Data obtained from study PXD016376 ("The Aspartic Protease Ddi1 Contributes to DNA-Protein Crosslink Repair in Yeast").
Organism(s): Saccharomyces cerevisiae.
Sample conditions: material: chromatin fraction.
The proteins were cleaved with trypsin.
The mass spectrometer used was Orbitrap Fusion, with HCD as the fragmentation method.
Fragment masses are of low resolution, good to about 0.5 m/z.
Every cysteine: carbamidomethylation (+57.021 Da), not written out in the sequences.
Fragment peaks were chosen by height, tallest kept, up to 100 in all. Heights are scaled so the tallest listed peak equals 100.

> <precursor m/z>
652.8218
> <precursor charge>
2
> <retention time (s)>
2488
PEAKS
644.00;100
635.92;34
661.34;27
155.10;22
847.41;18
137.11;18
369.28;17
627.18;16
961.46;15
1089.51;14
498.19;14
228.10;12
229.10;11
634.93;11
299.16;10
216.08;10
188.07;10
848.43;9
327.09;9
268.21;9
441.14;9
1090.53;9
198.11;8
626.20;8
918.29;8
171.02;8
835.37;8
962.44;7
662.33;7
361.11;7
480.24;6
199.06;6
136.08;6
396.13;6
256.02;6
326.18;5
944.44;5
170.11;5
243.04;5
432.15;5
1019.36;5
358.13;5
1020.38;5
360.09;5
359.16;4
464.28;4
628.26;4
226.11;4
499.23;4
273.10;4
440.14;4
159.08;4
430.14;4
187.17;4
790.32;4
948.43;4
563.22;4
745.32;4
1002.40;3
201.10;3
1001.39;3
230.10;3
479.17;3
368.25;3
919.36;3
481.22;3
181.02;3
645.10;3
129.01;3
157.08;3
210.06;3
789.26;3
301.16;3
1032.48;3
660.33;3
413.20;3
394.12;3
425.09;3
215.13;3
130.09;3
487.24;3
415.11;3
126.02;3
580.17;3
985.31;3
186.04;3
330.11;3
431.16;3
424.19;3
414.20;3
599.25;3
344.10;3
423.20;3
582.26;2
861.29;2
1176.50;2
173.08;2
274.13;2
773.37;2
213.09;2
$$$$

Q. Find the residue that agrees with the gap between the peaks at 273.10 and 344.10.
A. Observed 71.00, residue mass 71.04, matched to alanine (A).

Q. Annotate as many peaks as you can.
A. 155.10: y1 +K(+8), 268.21: y2 +I, 369.28: y3 +T, 498.19: y4 +E, 661.34: y5 +Y, 847.41: y6 +W, 961.46: y7 +N, 1032.48: y8 +A, 1089.51: y9 +G, 1176.50: y10 +S, 216.08: b2 +QS, 273.10: b3 +G, 344.10: b4 +A, 137.11: y1-H2O, 480.24: y4-H2O, 944.44: y7-NH3, 198.11: b2-H2O, 256.02: b3-NH3, 326.18: b4-H2O, 327.09: b4-NH3, 440.14: b5-H2O, 441.14: b5-NH3, 626.20: b6-H2O, 627.18: b6-NH3, 789.26: b7-H2O, 790.32: b7-NH3, 918.29: b8-H2O, 1019.36: b9-H2O, 188.07: a2, 430.14: a5, 644.00: p-H2O 2+, 136.08: Y immonium, 159.08: W immonium, 499.23: y4 13C, 628.26: b6-NH3 13C, 662.33: y5 13C, 848.43: y6 13C, 962.44: y7 13C, 1090.53: y9 13C

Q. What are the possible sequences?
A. QSGANWYETIK(+8)
Conf.: 0.99